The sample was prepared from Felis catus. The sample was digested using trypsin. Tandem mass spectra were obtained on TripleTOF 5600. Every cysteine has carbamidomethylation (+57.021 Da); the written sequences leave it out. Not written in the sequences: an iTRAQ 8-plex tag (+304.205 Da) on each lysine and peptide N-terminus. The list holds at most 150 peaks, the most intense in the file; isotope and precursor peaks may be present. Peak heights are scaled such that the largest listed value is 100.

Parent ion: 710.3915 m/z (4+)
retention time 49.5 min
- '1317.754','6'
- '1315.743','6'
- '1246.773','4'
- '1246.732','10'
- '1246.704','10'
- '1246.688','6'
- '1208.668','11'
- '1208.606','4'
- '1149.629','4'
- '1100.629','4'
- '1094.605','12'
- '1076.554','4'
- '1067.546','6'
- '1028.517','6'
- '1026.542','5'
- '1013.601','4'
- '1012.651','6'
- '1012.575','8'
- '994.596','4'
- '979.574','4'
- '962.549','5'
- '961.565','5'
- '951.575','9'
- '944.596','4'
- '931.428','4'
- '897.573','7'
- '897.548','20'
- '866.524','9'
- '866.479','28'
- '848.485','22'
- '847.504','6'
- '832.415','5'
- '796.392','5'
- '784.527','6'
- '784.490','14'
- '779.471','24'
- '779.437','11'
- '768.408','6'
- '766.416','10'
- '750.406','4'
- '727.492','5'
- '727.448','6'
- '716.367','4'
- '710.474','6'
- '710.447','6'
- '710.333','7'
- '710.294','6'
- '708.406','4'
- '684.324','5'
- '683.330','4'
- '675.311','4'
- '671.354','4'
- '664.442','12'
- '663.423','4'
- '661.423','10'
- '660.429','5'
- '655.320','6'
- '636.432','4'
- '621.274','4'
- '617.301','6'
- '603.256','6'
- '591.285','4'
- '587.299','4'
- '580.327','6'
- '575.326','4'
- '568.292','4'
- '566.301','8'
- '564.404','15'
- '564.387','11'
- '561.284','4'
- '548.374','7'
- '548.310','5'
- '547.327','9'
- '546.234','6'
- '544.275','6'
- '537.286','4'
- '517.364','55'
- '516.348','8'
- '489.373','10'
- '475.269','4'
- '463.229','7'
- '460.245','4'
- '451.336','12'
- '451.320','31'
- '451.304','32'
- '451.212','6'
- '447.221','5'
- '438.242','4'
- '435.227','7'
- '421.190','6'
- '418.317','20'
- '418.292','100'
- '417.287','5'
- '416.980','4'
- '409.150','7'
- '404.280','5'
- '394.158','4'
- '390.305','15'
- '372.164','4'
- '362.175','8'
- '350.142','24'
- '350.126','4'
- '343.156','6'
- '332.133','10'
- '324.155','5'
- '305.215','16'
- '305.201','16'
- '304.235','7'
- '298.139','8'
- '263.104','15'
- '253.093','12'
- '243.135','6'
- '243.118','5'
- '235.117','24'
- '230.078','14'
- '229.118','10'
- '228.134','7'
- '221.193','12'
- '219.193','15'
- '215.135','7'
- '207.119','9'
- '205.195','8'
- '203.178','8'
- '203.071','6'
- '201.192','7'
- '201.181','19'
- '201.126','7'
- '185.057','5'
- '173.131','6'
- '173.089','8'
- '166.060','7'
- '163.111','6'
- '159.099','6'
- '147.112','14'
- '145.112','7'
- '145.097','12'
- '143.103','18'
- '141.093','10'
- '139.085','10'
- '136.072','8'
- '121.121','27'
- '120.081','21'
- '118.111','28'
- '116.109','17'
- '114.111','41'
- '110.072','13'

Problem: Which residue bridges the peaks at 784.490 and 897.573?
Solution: The match is leucine or isoleucine (L/I): gap 113.083, residue mass 113.084.

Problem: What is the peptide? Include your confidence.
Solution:
- IVFDSIDNLEAAPHDIGYIK, confident

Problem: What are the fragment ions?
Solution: 451.32 = y1 +K, 564.40 = y2 +I, 784.49 = y4 +GY, 897.57 = y5 +I, 575.33 = y7(2+) +HD, 1246.70 = y8 +P, 1317.75 = y9 +A, 418.29 = b1 +I, 517.36 = b2 +V, 664.44 = b3 +F, 779.47 = b4 +D, 866.48 = b5 +S, 979.57 = b6 +I, 1094.61 = b7 +D, 1208.67 = b8 +N, 994.60 = y6-H2O, 750.41 = y11-H2O(2+), 848.49 = b5-H2O, 961.57 = b6-H2O, 390.31 = a1, 489.37 = a2, 636.43 = a3, 362.18 = int. VFD, 463.23 = int. PHDI, 110.07 = immonium H, 305.22 = intact tag, 114.11 = tag reporter, 116.11 = tag reporter, 118.11 = tag reporter, 121.12 = tag reporter